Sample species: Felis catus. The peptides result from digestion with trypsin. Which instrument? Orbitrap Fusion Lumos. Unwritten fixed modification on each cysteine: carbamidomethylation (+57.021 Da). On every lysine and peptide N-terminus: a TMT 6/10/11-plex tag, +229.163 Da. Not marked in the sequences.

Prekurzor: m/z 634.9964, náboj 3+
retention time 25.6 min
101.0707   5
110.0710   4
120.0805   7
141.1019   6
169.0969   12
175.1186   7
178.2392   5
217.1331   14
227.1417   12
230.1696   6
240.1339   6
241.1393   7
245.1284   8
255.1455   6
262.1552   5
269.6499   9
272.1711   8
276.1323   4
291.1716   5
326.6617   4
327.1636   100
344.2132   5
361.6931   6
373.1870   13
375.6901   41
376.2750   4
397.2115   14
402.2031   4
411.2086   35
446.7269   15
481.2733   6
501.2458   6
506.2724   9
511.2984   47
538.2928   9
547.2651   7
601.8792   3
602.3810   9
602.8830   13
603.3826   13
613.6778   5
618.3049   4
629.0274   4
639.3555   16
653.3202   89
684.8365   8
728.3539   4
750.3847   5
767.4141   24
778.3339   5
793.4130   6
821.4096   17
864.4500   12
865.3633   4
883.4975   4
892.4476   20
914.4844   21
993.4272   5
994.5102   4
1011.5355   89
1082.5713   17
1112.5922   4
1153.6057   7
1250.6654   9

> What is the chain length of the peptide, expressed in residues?
The peptide has 17 residues.

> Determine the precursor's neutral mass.
1901.967 Da, i.e. (m/z − 1.00728) × 3.

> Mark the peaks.
101.0707 Imm-Q, 110.0710 Imm-H, 120.0805 Imm-F, 141.1019 int PA-CO, 169.0969 int PA, 175.1186 y1, 217.1331 int PF-CO, 230.1696 tag ion, 240.1339 int PAA, 241.1393 b3^2, 245.1284 int PF, 255.1455 y2-NH3, 269.6499 b4^2, 272.1711 y2, 276.1323 int FQ, 327.1636 b5^2, 344.2132 b2, 373.1870 int PFQ, 375.6901 b6^2, 402.2031 b7-H2O^2, 411.2086 b7^2, 446.7269 b8^2, 481.2733 b3, 501.2458 int PFQQ, 506.2724 y9^2, 511.2984 y5, 538.2928 b4, 639.3555 y6, 653.3202 b5, 767.4141 y7, 793.4130 a7, 821.4096 b7, 864.4500 a8, 892.4476 b8, 914.4844 y8, 994.5102 y9-NH3, 1011.5355 y9, 1082.5713 y10, 1153.6057 y11, 1250.6654 y12

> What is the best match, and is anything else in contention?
{"GGHGDPAAPFQQPAAPR": 0.99}

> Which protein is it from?
Zinc finger protein 185 with LIM domain (ZNF185, A0ABI7VS07), residues 679 to 695; it is shared, with other genes numbering 1.

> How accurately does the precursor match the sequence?
Referenced to the computed m/z of 634.9973, the error is -1.3 ppm.